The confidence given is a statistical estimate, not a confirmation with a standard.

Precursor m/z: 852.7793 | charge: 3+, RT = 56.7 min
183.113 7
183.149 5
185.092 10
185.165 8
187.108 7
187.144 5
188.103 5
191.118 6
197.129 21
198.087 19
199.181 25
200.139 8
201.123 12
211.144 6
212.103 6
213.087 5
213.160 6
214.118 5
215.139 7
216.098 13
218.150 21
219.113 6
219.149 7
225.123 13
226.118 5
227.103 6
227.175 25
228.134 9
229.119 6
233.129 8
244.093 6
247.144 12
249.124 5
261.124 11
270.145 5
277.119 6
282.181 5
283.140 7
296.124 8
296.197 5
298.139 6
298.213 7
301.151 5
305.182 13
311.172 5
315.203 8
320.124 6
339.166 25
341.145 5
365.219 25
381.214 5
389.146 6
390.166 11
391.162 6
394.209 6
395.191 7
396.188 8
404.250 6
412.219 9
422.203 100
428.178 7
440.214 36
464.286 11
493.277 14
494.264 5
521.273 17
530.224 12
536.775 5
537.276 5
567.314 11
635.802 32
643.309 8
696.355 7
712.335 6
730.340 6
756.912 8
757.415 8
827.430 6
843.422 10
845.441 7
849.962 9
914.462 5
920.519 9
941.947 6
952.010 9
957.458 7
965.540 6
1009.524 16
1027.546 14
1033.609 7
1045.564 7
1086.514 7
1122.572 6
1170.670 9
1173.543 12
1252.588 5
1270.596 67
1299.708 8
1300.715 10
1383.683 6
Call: [Gln->pyro-Glu]-QLNTVDGFSVNVEHIQTNIVFAK (near certain, 99%)
Modified residues: cyclisation to pyroglutamate on the N-terminus
Elemental formula: C115H178N30O36
Intensity explained: 39%
Protein's organism: Aliivibrio salmonicida
Precursor neutral mass: 2555.316 Da
What each peak is: 218.150 is y2; 365.219 is y3; 183.113 is y3^2; 464.286 is y4; 920.519 is y8; 1033.609 is y9; 1170.670 is y10; 1299.708 is y11; 756.912 is y13^2; 849.962 is y15^2; 952.010 is y17^2; 1009.524 is y18^2; 225.123 is b2; 339.166 is b3; 440.214 is b4; 200.139 is y2-18; 201.123 is y2-17; 422.203 is b4-18; 521.273 is b5-18; 197.129 is a2; 311.172 is a3; 412.219 is a4; 283.140 is internal SVN-18; 301.151 is internal SVN; 320.124 is internal DGF; 757.415 is y13^2 13C; 1300.715 is y11 13C

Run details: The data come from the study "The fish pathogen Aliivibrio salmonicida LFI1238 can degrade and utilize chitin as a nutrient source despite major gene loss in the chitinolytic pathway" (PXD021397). The sample is from Aliivibrio salmonicida LFI1238. The sample: strain: LFI1238; medium: minimal medium with 1% beta-chitin as sole carbon source; time: mid-exponential phase. Proteins were digested with trypsin. Setup: Q Exactive, HCD.